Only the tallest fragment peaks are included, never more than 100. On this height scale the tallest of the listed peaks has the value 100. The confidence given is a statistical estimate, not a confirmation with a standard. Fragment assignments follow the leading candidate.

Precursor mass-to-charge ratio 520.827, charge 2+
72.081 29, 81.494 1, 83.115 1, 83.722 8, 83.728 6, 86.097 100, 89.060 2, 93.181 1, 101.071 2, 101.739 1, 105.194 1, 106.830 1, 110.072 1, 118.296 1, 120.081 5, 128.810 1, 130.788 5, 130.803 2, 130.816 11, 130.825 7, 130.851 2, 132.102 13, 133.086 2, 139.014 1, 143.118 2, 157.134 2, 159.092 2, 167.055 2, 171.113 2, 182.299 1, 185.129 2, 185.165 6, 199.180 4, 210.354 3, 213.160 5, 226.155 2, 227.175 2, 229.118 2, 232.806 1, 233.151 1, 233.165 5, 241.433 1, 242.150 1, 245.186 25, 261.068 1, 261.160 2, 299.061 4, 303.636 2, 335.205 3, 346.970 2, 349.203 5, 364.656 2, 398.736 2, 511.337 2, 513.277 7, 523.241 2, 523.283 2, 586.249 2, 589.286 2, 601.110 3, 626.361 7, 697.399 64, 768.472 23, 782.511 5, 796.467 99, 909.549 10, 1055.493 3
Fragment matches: {"y1": 132.102, "y2": 245.186, "b2": 242.150, "b4": 511.337, "b5": 626.361, "b6": 697.399, "b6²⁺": 349.203, "b7": 796.467, "b7²⁺": 398.736, "b8": 909.549, "y2-H2O": 227.175, "a7": 768.472, "internal AV-CO": 143.118, "internal AV": 171.113, "internal VL-CO": 185.165, "internal VL": 213.160, "internal QLRD": 513.277, "imm. V": 72.081, "imm. L/I": 86.097, "imm. Q": 101.071}
Suggested sequence: LQLRDAVLL
P(correct): 0.90
Not ruled out: QRIDLAVLL, 0.05
Modifications: none; Chemical formula: C47H85N13O13; Monoisotopic mass: 1039.6390 Da; Cleavages seen: 6 of 8; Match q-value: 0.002; Protein: Glucocorticoid modulatory element-binding protein 2 (GMEB2, Q9UKD1); Species: Homo sapiens; Residues the ladder does not order: L1-Q2, L3-R4

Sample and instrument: The biological material was derived from Homo sapiens. The spectra come from peptides that were not subjected to protease digestion. Acquisition instrument: orbitrap.